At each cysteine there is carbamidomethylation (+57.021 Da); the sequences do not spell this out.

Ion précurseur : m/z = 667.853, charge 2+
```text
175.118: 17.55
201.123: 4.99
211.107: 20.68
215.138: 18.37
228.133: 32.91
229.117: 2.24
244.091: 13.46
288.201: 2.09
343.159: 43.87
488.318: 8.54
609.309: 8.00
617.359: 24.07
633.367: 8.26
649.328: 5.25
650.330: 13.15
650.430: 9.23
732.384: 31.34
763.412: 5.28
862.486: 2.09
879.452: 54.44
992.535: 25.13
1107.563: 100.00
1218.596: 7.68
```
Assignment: VQDLFDESILR - possible, 50%; else VQDIFDESILR - possible, 50%
Mass alone cannot separate the I and L versions.
Observed mass: 1333.691 Da
Annotation under the best match:
```text
175.118: 17.55 "y1"
201.123: 4.99 "internal-SI"
211.107: 20.68 "b2-NH3"
215.138: 18.37 "?"
228.133: 32.91 "b2"
229.117: 2.24 "internal-DL"
244.091: 13.46 "internal-QD"
288.201: 2.09 "y2"
343.159: 43.87 "b3"
488.318: 8.54 "y4"
609.309: 8.00 "y10-H2O^2+"
617.359: 24.07 "y5"
633.367: 8.26 "?"
649.328: 5.25 "?"
650.330: 13.15 "?"
650.430: 9.23 "?"
732.384: 31.34 "y6"
763.412: 5.28 "?"
862.486: 2.09 "?"
879.452: 54.44 "y7"
992.535: 25.13 "y8"
1107.563: 100.00 "y9"
1218.596: 7.68 "y10-NH3"
```

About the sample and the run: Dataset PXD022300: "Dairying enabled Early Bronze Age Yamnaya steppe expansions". Sample conditions: organism: Homo sapiens; material: dental calculus (ancient). Enzyme: trypsin. For these measurements the instrument was Q Exactive HF.